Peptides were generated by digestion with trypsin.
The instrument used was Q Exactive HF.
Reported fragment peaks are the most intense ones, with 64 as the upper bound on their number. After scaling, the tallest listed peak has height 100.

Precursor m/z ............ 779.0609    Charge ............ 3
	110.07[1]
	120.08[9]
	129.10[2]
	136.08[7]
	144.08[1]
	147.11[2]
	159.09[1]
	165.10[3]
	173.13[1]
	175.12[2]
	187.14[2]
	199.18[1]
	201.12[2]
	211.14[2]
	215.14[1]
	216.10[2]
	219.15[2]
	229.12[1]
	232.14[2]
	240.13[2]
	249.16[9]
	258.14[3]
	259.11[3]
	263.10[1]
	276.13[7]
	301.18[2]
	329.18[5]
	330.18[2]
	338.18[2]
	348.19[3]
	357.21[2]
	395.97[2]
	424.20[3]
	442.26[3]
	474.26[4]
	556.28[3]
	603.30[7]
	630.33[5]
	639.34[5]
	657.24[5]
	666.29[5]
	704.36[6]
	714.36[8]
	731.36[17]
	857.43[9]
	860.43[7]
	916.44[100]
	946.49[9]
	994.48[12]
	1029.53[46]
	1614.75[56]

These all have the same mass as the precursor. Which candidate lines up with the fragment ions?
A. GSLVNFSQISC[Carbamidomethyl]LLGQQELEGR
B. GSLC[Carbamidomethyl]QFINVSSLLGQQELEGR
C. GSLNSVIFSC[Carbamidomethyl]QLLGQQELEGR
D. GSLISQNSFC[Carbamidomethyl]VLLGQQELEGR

A: GSLVNFSQISC[Carbamidomethyl]LLGQQELEGR.

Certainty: high
Peak labels: {"y1 +R": 175.12, "y2 +G": 232.14, "y4 +LE": 474.26, "y5 +E": 603.30, "y6 +Q": 731.36, "y8 +GQ": 916.44, "y9 +L": 1029.53, "b3 +GSL": 258.14, "b4 +V": 357.21, "b9": 946.49, "b3-18": 240.13, "internal-SL-28": 173.13, "internal-SL": 201.12, "internal-SQ": 216.10, "internal-SQI": 329.18, "immonium F": 120.08}